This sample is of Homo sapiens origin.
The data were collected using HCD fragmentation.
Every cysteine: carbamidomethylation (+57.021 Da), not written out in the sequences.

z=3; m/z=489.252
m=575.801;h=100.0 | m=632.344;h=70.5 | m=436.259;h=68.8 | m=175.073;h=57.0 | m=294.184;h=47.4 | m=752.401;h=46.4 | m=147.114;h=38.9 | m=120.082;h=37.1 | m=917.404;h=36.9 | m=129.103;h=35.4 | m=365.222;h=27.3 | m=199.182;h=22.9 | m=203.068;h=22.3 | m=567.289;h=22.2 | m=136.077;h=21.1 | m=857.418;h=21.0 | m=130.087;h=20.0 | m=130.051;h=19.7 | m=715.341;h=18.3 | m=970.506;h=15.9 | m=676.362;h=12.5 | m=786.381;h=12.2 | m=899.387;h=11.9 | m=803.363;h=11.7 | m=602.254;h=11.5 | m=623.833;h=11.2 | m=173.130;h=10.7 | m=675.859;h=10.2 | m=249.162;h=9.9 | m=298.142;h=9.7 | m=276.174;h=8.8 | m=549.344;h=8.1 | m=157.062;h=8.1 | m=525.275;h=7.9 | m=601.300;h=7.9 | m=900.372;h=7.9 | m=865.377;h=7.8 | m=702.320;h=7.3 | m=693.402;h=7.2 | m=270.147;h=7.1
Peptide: DSITRDDNIAAFK
Posterior probability: 0.99
Theoretical neutral mass: 1464.7209 Da | Share of listed intensity explained: 73% | Backbone bonds with an ion: 10 of 12 | Order not shown by the fragments: R5-D7
Marked peaks: 147.114 [y1], 294.184 [y2], 365.222 [y3], 436.259 [y4], 549.344 [y5], 525.275 [y9 2+], 575.801 [y10 2+], 632.344 [y11 2+], 675.859 [y12 2+], 203.068 [b2], 803.363 [b7], 917.404 [b8], 129.103 [y1-H2O], 130.087 [y1-NH3], 276.174 [y2-H2O], 567.289 [y10-NH3 2+], 623.833 [y11-NH3 2+], 298.142 [b3-H2O], 899.387 [b8-H2O], 900.372 [b8-NH3], 175.073 [a2], 120.082 [imm(F)], 676.362 [y12 2+ iso1]